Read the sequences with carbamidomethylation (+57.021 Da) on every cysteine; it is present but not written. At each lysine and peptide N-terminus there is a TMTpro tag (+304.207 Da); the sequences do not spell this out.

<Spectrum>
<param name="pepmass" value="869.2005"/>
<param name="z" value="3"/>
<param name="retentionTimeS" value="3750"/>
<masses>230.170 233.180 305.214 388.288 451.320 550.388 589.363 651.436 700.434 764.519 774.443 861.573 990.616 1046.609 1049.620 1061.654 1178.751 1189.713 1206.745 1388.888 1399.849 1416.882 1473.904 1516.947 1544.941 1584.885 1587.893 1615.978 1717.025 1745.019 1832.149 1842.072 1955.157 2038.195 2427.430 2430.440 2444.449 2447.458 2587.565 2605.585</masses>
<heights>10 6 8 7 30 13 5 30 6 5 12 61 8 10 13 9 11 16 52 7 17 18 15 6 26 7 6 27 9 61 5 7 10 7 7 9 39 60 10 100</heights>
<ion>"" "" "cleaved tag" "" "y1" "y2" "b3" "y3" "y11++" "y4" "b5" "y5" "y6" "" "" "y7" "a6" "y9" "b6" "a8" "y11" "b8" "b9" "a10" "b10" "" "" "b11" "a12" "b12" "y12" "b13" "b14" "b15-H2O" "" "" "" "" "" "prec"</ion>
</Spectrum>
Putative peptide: GLNGQKPLGAAEPITVK, 0.99
Precursor mass error: +0.5 ppm
Share of listed intensity explained: 76%
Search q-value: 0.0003
Protein match: ELAV-like protein (Elavl3, A0A8I6ATM0)
Protein positions: 347-363
Protein's organism: Rattus norvegicus
Observed mass: 2604.580 Da
Residues the ladder does not order: G1-N3, G4-Q5, P7-L8

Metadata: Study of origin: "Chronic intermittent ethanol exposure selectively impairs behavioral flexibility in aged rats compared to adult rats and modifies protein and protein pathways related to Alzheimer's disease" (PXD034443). Taxon: Rattus norvegicus. Sample conditions: material: hippocampus; time: aged (70 weeks old at start); tmt mix: ethanol gavage and water gavage rats; fraction: 13. Digestion: trypsin. Measured on Q Exactive HF.